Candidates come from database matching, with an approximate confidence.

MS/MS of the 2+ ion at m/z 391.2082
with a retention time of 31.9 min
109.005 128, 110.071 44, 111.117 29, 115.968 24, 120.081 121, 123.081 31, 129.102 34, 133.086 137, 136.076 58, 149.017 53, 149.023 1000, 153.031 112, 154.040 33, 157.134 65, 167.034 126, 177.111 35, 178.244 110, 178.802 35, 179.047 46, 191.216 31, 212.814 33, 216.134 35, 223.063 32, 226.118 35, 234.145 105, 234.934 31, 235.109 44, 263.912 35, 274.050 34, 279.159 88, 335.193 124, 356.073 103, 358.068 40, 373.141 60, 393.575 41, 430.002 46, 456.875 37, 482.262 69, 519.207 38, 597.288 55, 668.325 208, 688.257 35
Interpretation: IADFTSK 99%
PTMs: none
Elemental formula: C35H56N8O12
Monoisotopic mass: 780.4018 Da
Error: +0.1 ppm
Intensity explained: 23%
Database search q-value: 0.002
From protein: Glutamyl-tRNA(Gln) amidotransferase subunit A (gatA, Q97SE6)
Taxon: Streptococcus pneumoniae
Precursor neutral mass: 780.402 Da
Residues whose order the peaks leave open: S6-K7
Assignments: 120.081 [immonium F]; 129.102 [y1-H2O]; 157.134 [a2]; 216.134 [y2-H2O]; 234.145 [y2]; 335.193 [y3]; 482.262 [y4]; 597.288 [y5]; 668.325 [y6]

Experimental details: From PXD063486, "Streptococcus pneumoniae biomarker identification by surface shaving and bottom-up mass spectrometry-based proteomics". The origin of the sample is Streptococcus pneumoniae. Sample conditions: strain: CCUG 17113; material: intact cells (surface-shaved peptides); medium: Columbia agar with 5% horse blood; time: 18 h (stationary phase); extract: trypsin surface shaving; method: Orbitrap Fusion Lumos, DDA. The proteins had been digested by trypsin.